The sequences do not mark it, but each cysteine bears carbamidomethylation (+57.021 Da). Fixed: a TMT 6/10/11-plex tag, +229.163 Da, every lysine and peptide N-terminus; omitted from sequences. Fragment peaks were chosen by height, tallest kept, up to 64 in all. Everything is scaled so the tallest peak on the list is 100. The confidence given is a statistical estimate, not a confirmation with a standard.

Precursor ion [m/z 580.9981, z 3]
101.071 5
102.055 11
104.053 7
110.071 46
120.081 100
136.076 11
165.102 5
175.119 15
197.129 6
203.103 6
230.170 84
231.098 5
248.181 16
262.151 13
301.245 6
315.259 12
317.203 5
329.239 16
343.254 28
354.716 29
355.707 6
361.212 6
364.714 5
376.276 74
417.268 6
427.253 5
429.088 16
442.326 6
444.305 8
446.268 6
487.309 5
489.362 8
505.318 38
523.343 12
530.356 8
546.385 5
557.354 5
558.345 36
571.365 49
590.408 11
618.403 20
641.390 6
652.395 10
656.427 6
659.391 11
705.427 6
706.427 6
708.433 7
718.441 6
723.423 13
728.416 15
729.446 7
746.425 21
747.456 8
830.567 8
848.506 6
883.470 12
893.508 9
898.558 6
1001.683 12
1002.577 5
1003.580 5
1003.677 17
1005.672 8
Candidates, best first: {"LTNTSFTEIEK": "high"}
Formula: C72[13C]8H131N15[15N]2O25 | Calculated monoisotopic mass: 1739.9711 Da | Share of listed intensity explained: 50% | Cleavages seen: 8 of 10 | Measured neutral mass: 1739.972 Da | Order not shown by the fragments: F6-E8
Assignments: Imm-E = 102.055, Imm-F = 120.081, TE-CO internal = 203.103, whole tag = 230.170, TE internal = 231.098, a1 = 315.259, b1 = 343.254, y1 = 376.276, b2 = 444.305, y2-H2O = 487.309, y2 = 505.318, a3 = 530.356, b3 = 558.345, y3 = 618.403, b4 = 659.391, b5-H2O = 728.416, b5 = 746.425

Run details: Organism(s): Rattus norvegicus. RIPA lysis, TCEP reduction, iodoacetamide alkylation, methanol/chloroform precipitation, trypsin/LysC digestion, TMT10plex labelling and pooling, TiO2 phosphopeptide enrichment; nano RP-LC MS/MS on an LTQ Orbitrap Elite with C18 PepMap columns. Protease for the digest: trypsin. Mass spectrometer: LTQ Orbitrap Elite.